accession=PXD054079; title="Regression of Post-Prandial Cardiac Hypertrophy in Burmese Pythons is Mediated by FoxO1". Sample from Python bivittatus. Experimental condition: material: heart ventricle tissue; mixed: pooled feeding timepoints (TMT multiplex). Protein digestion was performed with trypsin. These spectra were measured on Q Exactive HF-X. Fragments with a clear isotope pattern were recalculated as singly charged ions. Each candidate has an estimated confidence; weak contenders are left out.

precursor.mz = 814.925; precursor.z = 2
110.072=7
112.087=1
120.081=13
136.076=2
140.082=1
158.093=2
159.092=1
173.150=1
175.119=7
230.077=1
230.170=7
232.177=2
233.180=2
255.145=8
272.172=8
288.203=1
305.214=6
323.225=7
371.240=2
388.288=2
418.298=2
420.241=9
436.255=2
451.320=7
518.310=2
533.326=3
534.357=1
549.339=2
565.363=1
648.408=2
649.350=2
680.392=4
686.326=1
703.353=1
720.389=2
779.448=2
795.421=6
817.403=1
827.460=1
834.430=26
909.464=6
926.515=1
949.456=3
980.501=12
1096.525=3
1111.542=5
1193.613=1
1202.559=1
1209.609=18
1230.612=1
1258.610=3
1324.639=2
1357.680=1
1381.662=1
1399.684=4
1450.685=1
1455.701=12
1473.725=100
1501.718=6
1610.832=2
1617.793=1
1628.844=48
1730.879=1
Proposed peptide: [TMTpro]-DLFDNAMFVPR
Chance of being right: 99%
Modified residues: a TMTpro tag on the N-terminus; Elemental formula: C68[13C]7H114N16[15N]2O20S; Share of listed intensity explained: 52%; Backbone bonds with an ion: 10 of 10; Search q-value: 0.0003; Taxon: Python bivittatus; Measured neutral mass: 1627.835 Da
Ions assigned: 175.119 -> y1 +R; 272.172 -> y2 +P; 371.240 -> y3 +V; 518.310 -> y4 +F; 649.350 -> y5 +M; 720.389 -> y6 +A; 834.430 -> y7 +N; 949.456 -> y8 +D; 1096.525 -> y9 +F; 1209.609 -> y10 +L; 420.241 -> b1 +[TMTpro]-D; 533.326 -> b2 +L; 680.392 -> b3 +F; 795.421 -> b4 +D; 909.464 -> b5 +N; 980.501 -> b6 +A; 1111.542 -> b7 +M; 1258.610 -> b8 +F; 1357.680 -> b9 +V; 158.093 -> y1-NH3; 255.145 -> y2-NH3; 703.353 -> y6-NH3; 817.403 -> y7-NH3; 1230.612 -> a8; 1628.844 -> parent; 112.087 -> immonium R-NH3; 120.081 -> immonium F; 305.214 -> cleaved tag